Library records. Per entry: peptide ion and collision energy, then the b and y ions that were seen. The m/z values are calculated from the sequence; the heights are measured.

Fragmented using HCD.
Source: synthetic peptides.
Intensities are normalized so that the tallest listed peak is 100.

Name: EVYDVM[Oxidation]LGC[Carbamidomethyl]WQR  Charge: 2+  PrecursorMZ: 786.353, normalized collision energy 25
175.119	23	y1
229.118	33	b2
303.178	17	y2
483.718	10	y7^2
489.257	22	y3
507.209	34	b4
533.252	11	y8^2
606.277	16	b5
649.287	18	y4
672.297	32	y10^2
706.309	100	y5
753.312	10	b6
819.393	62	y6
866.396	20	b7
966.428	96	y7
1065.497	30	y8
1180.524	42	y9
1343.587	24	y10

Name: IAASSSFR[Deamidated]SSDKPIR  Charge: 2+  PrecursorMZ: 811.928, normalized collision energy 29
175.119	20	y1
185.128	36	b2
256.166	18	b3
343.198	5	b4
385.256	50	y3
513.351	77	y4
597.317	4	y10^2
640.833	18	y11^2
664.330	5	b7
684.349	35	y12^2
715.410	19	y6
719.868	56	y13^2
755.386	35	y14^2
802.442	100	y7
959.527	26	y8
1106.595	22	y9
1110.506	13	b11
1193.627	17	y10
1280.659	17	y11
1367.691	16	y12
1438.729	12	y13

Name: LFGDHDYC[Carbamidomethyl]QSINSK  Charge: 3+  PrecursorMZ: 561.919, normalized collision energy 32
147.113	14	y1
234.145	36	y2
261.160	17	b2
343.151	2	b6^2
348.188	58	y3
418.700	2	y7^2
461.272	19	y4
500.232	1	y8^2
504.698	1	b8^2
548.304	51	y5
570.267	1	b5
612.243	2	b10^2
626.275	40	y10^2
676.362	22	y6
683.788	8	y11^2
685.294	7	b6
712.299	93	y12^2
769.322	3	b13^2
785.833	100	y13^2
836.393	20	y7
848.357	9	b7
999.456	19	y8
1008.388	5	b8
1114.483	22	y9
1136.447	1	b9
1223.479	4	b10
1251.542	1	y10